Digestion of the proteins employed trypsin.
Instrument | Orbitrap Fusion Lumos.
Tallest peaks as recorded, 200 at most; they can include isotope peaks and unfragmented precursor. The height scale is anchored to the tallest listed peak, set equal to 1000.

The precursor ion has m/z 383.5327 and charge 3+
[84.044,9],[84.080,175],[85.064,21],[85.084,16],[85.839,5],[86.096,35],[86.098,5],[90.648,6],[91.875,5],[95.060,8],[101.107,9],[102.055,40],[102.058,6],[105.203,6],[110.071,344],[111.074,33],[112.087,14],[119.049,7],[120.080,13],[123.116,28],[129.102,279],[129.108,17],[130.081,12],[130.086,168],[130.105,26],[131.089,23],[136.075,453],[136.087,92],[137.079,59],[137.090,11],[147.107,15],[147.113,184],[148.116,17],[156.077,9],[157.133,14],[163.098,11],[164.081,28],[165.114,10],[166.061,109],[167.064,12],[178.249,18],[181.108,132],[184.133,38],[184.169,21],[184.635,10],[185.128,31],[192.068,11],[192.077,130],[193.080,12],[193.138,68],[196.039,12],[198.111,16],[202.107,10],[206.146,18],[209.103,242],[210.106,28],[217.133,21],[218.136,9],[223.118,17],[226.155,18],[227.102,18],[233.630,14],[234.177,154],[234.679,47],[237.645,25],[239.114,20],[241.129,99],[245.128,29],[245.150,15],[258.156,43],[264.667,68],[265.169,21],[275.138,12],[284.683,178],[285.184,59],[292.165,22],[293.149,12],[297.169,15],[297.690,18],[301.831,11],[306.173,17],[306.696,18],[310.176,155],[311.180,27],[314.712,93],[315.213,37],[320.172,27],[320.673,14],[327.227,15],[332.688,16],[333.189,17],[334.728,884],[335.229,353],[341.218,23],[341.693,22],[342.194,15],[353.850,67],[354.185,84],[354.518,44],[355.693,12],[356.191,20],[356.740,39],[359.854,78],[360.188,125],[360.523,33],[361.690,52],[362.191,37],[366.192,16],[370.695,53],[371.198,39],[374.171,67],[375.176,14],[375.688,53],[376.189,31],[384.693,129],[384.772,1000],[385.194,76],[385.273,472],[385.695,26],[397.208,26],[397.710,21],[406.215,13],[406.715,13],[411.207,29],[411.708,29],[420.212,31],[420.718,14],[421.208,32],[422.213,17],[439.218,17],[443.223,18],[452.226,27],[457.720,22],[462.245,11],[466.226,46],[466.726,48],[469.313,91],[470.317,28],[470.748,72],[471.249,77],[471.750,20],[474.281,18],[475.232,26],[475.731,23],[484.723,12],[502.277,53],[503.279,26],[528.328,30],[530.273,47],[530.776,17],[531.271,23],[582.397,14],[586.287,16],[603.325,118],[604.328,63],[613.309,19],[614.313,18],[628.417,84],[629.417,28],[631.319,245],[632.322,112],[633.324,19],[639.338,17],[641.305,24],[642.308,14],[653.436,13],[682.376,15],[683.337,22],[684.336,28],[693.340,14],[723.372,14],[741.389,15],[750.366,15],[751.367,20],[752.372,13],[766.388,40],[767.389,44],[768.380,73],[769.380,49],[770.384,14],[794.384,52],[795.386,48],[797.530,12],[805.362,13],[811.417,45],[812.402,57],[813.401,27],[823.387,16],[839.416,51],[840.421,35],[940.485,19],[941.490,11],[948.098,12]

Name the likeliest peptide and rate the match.
* AHTRPFEYK | 0.99

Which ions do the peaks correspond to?
147.113 (y1 +K); 310.176 (y2 +Y); 439.218 (y3 +E); 586.287 (y4 +F); 683.337 (y5 +P); 940.485 (y7 +TR); 470.748 (y7^2); 359.854 (y8^3 +H); 209.103 (b2 +AH); 233.630 (b4^2 +TR); 355.693 (b6^2 +PF); 839.416 (b7 +E); 420.212 (b7^2); 129.102 (y1-H2O); 130.086 (y1-NH3); 292.165 (y2-H2O); 293.149 (y2-NH3); 421.208 (y3-H2O); 530.273 (y8-H2O^2); 693.340 (b6-NH3); 411.207 (b7-H2O^2); 181.108 (a2); 811.417 (a7); 374.171 (int(PFE)); 502.277 (int(TRPF)); 84.044 (imm E-H2O); 84.080 (imm K-NH3); 101.107 (imm K); 102.055 (imm E); 110.071 (imm H); 112.087 (imm R-NH3); 120.080 (imm F); 136.075 (imm Y); 85.084 (imm K-NH3 isotope); 111.074 (imm H isotope); 131.089 (y1-NH3 isotope); 137.079 (imm Y isotope); 148.116 (y1 isotope); 210.106 (b2 isotope); 311.180 (y2 isotope); 375.176 (int(PFE) isotope); 411.708 (b7-H2O^2 isotope); 422.213 (y3-H2O isotope); 471.249 (y7^2 isotope); 471.750 (y7^2 2nd isotope); 503.279 (int(TRPF) isotope); 530.776 (y8-H2O^2 isotope); 840.421 (b7 isotope); 941.490 (y7 isotope)